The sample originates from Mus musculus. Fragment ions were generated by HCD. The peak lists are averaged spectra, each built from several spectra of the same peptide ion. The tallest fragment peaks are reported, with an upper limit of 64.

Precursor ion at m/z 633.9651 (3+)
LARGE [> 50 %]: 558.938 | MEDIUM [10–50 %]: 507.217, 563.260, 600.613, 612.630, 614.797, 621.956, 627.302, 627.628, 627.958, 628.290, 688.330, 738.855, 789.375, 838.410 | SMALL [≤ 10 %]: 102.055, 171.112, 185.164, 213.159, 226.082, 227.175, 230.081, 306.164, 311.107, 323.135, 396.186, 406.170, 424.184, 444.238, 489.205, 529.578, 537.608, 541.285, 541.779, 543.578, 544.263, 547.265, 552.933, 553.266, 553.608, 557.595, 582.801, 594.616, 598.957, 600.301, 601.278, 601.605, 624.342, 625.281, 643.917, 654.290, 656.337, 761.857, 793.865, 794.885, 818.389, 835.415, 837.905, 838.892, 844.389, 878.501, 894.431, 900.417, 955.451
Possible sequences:
1. E(-18.01)NPTTFM(+15.99)GHYLHEVAR - 0.99
Modified residues: cyclisation to pyroglutamate on E1 and oxidation on M7 | Molecular formula: C84H122N24O25S | Cleavages seen: 8 of 15 | Protein match: Albumin (Alb, P07724) | Residues: 153-168 | Species: Mus musculus | Order taken from the database: E1-N2, G8-H9, Y10-L11, H12-R16
What each peak is: imm E (102.06), b2+ (226.08), y5++ (306.16), b3+ (323.14), a4+ (396.19), b4-H2O+ (406.17), b4+ (424.18), y7++ (444.24), b9++ (507.22), y9++ (541.29), y9++ iso1 (541.78), y14+++ (558.94), y10-CH4SO++ (582.80), parent-CH4SO+++ (612.63), y10++ (614.80), parent-H2O+++ (627.96), parent-NH3+++ (628.29), b6-H2O+ (654.29), y11-CH4SO++ (656.34), y11++ (688.33), y12++ (738.86), y13++ (789.38), y14++ (837.91), y14++ iso1 (838.41)